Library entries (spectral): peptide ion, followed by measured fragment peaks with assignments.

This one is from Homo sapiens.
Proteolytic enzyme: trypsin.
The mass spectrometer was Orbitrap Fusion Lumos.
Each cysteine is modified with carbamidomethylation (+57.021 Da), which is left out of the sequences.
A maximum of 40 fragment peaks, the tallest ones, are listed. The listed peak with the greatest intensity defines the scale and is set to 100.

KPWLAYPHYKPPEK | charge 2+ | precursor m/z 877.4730
226.15:11 (b2),
235.12:17 (PH internal),
247.11:7,
256.14:6 (PW-CO internal),
264.13:9,
284.14:14 (PW internal),
292.16:6 (YK internal),
342.16:22,
373.21:19 (y3),
394.22:5 (b3-H2O),
397.22:12 (PWL internal),
398.18:6 (YPH internal),
412.23:8 (b3),
429.22:6 (HYK internal),
452.25:10 (y4-H2O),
468.26:8 (PWLA internal),
470.26:100 (y4),
525.32:8 (b4),
526.28:18 (PHYK internal),
596.36:8 (b5),
598.36:10 (y5),
631.33:5 (PWLAY internal),
759.42:23 (b6),
760.41:10,
813.43:5 (y13++),
813.93:9 (y13++ M+1),
868.46:6 (p-H2O++),
868.97:8 (p-NH3++),
873.46:6,
883.37:5,
993.53:5 (b8),
995.53:27 (y8),
1099.46:5,
1156.60:13 (b9),
1158.60:11 (y9),
1229.63:11 (y10),
1284.69:21 (b10),
1342.72:7 (y11),
1462.61:6,
1529.80:6
Posterior probability: 99%

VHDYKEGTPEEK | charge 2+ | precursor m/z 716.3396
128.46:9,
129.10:31 (y1-H2O),
130.09:9 (y1-NH3),
147.11:10 (y1),
166.06:35,
166.96:9,
178.22:28,
209.14:23 (a2),
220.11:40,
225.39:9,
235.12:13,
237.13:100 (b2),
240.13:11,
253.09:20 (HD internal),
258.14:22 (y2-H2O),
276.16:27 (y2),
288.14:22,
352.16:44 (b3),
502.25:62 (y4),
630.95:11,
660.32:23 (y6),
666.80:35 (y11++),
667.31:45 (y11++ M+1),
687.83:17,
707.84:51 (p-NH3++),
754.35:12 (b6-H2O),
771.34:13 (y7-H2O),
789.36:16 (y7),
912.42:13 (b8-H2O),
917.45:28 (y8),
930.43:14 (b8),
1011.79:13,
1070.53:13,
1080.52:53 (y9),
1177.52:16,
1195.54:92 (y10),
1198.57:21,
1438.48:16
Posterior probability: 99%

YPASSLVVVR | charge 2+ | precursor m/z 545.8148
106.81:4,
110.07:10,
115.22:4,
120.08:24,
127.09:4,
129.10:20,
129.11:4,
136.08:29 (imm Y),
136.08:5,
146.43:5,
147.11:13,
159.09:9,
166.98:6,
170.06:5,
175.12:20 (y1),
178.22:22,
188.84:8,
199.18:11,
221.13:10,
233.13:7 (a2),
235.11:100,
261.12:6 (b2),
263.10:14,
294.18:12,
305.16:6,
373.26:7 (y3),
414.72:8,
464.28:17 (y9++),
472.33:7 (y4),
488.25:8,
488.75:9,
607.35:6,
649.29:7,
684.37:9,
759.47:15 (y7),
771.40:16,
828.42:58,
830.51:24 (y8),
927.56:12 (y9)
Posterior probability: 99%